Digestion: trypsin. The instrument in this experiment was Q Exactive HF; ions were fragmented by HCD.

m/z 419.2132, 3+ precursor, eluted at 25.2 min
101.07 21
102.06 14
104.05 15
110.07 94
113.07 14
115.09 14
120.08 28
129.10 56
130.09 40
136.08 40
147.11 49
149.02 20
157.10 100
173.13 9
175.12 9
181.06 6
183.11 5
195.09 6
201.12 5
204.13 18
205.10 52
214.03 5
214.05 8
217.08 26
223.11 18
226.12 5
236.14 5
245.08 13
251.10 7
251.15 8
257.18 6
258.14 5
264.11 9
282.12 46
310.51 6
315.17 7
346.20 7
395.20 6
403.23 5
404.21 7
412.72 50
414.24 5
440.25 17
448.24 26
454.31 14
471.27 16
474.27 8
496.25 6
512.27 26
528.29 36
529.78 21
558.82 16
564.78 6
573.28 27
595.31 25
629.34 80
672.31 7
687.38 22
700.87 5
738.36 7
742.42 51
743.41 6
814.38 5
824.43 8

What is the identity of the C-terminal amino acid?
R (arginine).

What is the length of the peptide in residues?
A total of 12 residues.

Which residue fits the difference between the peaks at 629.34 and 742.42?
A gap of 113.08 fits leucine or isoleucine (L/I), residue mass 113.08.

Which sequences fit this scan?
TMSGHLTGPQAR
Conf.: 99%
Runners-up: none found

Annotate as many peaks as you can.
imm Q = 101.07 | imm M = 104.05 | imm H = 110.07 | y1 = 175.12 | a2 = 205.10 | y4(2+) = 236.14 | internal-SGH-H2O = 264.11 | internal-SGH = 282.12 | internal-SGHL = 395.20 | y8(2+) = 440.25 | y4 = 471.27 | y10(2+) = 512.27 | y5 = 528.29 | y6 = 629.34 | y7 = 742.42

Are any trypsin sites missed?
Zero.